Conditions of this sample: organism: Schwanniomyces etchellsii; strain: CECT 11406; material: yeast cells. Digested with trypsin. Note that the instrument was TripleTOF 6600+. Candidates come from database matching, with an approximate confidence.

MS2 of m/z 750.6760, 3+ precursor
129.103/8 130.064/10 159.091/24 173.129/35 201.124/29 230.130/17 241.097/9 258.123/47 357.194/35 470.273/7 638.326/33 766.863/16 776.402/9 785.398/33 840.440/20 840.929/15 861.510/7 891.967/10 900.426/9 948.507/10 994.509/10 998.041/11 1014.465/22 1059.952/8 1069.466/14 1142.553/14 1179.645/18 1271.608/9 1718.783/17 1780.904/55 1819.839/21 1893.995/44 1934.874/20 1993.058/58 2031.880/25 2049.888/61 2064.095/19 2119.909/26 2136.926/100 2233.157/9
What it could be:
* ISDDTWNFEKNDFSNRVY (99%)
PTMs: none
Elemental formula: C100H140N26O34
Calculated monoisotopic mass: 2249.0025 Da
Bond coverage: 12 of 17
Precursor neutral mass: 2249.006 Da
Order not fixed by the main ion series: N7-F8, S14-Y18
Labelled peaks: 638.33 -> y5, 785.40 -> y6, 900.43 -> y7, 1014.47 -> y8, 1142.55 -> y9, 1271.61 -> y10, 766.86 -> y12^2+, 1718.78 -> y13, 1819.84 -> y14, 1934.87 -> y15, 2049.89 -> y16, 2136.93 -> y17, 201.12 -> b2, 2031.88 -> y16-18, 2119.91 -> y17-17, 1059.95 -> y17-18^2+, 173.13 -> a2, 159.09 -> immonium W